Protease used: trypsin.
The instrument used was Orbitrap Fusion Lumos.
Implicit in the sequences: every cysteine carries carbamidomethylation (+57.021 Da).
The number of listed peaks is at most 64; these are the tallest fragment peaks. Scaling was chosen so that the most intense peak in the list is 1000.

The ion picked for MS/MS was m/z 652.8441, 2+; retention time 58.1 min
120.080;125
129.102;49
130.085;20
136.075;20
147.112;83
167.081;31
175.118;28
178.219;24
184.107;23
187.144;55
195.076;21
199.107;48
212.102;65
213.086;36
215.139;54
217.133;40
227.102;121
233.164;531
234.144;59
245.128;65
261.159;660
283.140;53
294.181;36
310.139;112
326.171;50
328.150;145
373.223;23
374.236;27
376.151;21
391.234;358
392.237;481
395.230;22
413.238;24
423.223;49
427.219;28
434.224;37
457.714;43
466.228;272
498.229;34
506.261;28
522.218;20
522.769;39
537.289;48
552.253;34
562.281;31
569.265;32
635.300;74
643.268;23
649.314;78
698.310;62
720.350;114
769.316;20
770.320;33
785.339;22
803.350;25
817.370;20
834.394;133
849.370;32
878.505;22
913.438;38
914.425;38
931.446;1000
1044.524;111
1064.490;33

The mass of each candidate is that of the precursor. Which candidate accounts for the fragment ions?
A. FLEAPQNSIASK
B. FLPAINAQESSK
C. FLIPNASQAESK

Select C (FLIPNASQAESK).

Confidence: confident
Fragment annotation: 120.080 immonium F, 129.102 y1-H2O, 130.085 y1-NH3, 147.112 y1, 184.107 int PN-CO, 212.102 int PN, 233.164 a2, 234.144 y2, 261.159 b2, 283.140 int PNA, 434.224 y4, 457.714 y9-NH3++, 466.228 y9++, 498.229 int PNASQ, 522.769 y10++, 562.281 y5, 569.265 int PNASQA, 649.314 y6, 720.350 y7, 817.370 y8-NH3, 834.394 y8, 913.438 y9-H2O, 914.425 y9-NH3, 931.446 y9, 1044.524 y10